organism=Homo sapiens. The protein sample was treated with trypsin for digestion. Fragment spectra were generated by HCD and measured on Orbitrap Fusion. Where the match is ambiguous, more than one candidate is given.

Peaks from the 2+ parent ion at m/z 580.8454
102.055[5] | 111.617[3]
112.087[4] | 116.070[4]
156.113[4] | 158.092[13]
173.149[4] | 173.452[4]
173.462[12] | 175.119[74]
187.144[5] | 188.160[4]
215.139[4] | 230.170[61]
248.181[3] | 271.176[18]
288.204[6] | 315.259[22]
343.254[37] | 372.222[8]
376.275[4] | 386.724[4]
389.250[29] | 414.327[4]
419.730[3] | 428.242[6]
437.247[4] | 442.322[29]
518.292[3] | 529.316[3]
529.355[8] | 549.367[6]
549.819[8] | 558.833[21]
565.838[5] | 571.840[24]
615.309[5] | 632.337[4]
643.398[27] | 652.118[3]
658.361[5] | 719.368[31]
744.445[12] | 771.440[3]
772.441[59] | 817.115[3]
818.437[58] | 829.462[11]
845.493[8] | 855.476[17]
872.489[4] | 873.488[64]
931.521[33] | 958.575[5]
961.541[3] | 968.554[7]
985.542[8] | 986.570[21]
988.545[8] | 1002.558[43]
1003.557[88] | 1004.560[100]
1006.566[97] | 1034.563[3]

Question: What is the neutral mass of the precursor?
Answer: 1159.676 Da [(m/z − 1.00728) × 2].

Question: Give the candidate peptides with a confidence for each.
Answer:
  [TMT6plex]-LVSNETLR, probability 0.99

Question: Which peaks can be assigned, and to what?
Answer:
- Imm-E, 102.055
- Imm-R-NH3, 112.087
- y1-NH3+, 158.092
- y1+, 175.119
- internal TL-CO, 187.144
- internal TL, 215.139
- whole tag, 230.170
- y2-NH3+, 271.176
- y2+, 288.204
- a1+, 315.259
- b1+, 343.254
- y3-NH3+, 372.222
- y3+, 389.250
- a2+, 414.327
- b2+, 442.322
- y4+, 518.292
- b3+, 529.355
- precursor-H2O++, 571.840
- y5-NH3+, 615.309
- y5+, 632.337
- b4+, 643.398
- y6+, 719.368
- a5+, 744.445
- b5+, 772.441
- y7+, 818.437
- a6+, 845.493
- b6-H2O+, 855.476
- b6+, 873.488
- a7+, 958.575
- b7-H2O+, 968.554
- b7+, 986.570

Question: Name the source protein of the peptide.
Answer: Mitochondria-eating protein (SPATA18, Q8TC71), residues 8 to 15.

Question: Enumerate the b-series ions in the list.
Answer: b1, b2, b3, b4, b5, b6 and b7.

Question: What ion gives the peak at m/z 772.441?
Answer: The peak at m/z 772.441 is the ion b5+, which here means the first 5 residues (LVSNE), charge 1+.

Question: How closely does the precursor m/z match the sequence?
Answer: The expected m/z is 580.8455, making the error -0.1 ppm.